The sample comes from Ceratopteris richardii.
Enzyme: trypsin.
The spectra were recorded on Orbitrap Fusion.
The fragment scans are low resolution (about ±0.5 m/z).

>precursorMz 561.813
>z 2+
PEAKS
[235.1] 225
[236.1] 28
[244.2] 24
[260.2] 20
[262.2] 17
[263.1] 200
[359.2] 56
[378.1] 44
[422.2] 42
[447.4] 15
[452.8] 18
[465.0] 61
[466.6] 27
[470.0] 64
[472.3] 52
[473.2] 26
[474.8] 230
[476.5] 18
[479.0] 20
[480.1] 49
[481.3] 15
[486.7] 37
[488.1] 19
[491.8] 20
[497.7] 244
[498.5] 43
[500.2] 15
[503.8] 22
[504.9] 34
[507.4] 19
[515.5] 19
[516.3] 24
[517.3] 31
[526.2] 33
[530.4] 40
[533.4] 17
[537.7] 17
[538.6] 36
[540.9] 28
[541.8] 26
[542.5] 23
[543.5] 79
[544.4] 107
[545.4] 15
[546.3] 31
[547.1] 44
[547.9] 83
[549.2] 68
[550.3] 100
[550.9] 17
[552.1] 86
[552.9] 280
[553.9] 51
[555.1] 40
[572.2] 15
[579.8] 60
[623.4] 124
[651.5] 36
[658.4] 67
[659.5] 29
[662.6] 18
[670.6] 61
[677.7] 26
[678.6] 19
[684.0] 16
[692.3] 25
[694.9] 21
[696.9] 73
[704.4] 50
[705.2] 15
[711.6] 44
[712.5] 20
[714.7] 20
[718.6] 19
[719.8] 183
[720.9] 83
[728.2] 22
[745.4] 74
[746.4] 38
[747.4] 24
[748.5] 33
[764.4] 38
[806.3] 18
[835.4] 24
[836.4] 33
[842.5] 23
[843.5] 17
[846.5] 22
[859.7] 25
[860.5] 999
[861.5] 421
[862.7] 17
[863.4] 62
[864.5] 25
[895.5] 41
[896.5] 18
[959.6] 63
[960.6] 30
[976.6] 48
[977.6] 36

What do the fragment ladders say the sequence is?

The precursor at m/z 561.813 with charge 2+ has a neutral mass of 1121.611 Da.

y ions: C-terminus first, starting mass water plus a proton (19.018):
y2 260.2: +241.2 = a gap (could be K/Q + L/I, in either order)
y3 359.2: +99.0 = V
y4 472.3: +113.1 = L/I
y5 658.4: +186.1 = W
y6 745.4: +87.0 = S
y7 860.5: +115.1 = D
y8 959.6: +99.1 = V
Between the last y ion and the whole peptide (MH+): 163.0 = Y

b series, N-terminal end first, starting from the mass of a proton (1.007):
b2 263.1: +262.1 = a gap (could be D + F, or D + M(+15.99), or M + M, or V + Y, in either order)
b3 378.1: +115.0 = D
b? 764.4: +386.3 = a gap, left open
b? 863.4: +99.0 = V
b? 976.6: +113.2 = L/I
Step from the final b ion to the whole peptide (MH+ - H2O): 128.0 = K/Q

The peptide in the match is YVDSWIVIK, at 1121.612 Da by calculation. Caveat: nothing in these steps tells L from I or K from Q.

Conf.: confident
Peak assignments: 235.1 -> a2, 260.2 -> y2, 263.1 -> b2, 359.2 -> y3, 378.1 -> b3, 472.3 -> y4, 552.9 -> p-H2O^2, 658.4 -> y5, 659.5 -> y5+i, 745.4 -> y6, 764.4 -> b6, 835.4 -> a7, 842.5 -> y7-H2O, 860.5 -> y7, 861.5 -> y7+i, 863.4 -> b7, 864.5 -> b7+i, 959.6 -> y8, 960.6 -> y8+i, 976.6 -> b8, 977.6 -> b8+i